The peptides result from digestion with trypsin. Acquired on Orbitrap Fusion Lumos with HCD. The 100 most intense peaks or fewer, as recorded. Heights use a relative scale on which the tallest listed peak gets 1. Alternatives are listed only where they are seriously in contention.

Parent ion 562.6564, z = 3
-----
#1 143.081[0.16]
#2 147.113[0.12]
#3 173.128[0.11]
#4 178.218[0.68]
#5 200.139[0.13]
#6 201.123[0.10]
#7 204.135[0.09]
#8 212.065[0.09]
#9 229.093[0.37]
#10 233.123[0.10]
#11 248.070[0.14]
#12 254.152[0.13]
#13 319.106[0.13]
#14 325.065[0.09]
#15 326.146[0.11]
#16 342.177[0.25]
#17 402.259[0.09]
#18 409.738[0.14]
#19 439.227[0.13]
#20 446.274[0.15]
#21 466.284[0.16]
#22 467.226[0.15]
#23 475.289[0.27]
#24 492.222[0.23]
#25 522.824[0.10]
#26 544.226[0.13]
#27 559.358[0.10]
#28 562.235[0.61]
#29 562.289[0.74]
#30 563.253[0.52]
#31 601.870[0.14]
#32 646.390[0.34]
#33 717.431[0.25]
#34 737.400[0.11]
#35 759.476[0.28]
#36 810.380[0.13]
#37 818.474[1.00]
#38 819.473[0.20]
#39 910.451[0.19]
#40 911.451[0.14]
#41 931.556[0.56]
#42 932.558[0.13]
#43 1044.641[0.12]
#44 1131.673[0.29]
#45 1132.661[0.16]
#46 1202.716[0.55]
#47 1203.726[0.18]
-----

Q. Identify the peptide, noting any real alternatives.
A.
* AANNIASLLTK[GG]SQIK (99%)

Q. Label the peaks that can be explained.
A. 143.081 [b2]; 147.113 [y1]; 173.128 [internal SL-CO]; 201.123 [internal SL]; 229.093 [internal NN]; 342.177 [internal NNI]; 409.738 [y6²⁺]; 466.284 [y7²⁺]; 467.226 [b5-NH3]; 475.289 [y4]; 522.824 [y8²⁺]; 601.870 [y10²⁺]; 717.431 [y5]; 737.400 [b8-H2O]; 818.474 [y6]; 819.473 [y6 13C]; 931.556 [y7]; 932.558 [y7 13C]; 1044.641 [y8]; 1131.673 [y9]; 1202.716 [y10]; 1203.726 [y10 13C]

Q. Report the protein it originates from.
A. tRNA (guanine(6)-N(2))-methyltransferase THUMP3 (THUMPD3, Q9BV44), residues 359 to 373.

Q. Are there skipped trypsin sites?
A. Missed sites: 0.

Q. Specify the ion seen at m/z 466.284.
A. Ion y7²⁺ is the peak at m/z 466.284: the last 7 residues (LTKSQIK), charge 2+.

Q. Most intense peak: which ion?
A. Assignment for m/z 818.474: y6, i.e. the last 6 residues (TKSQIK), charge 1+.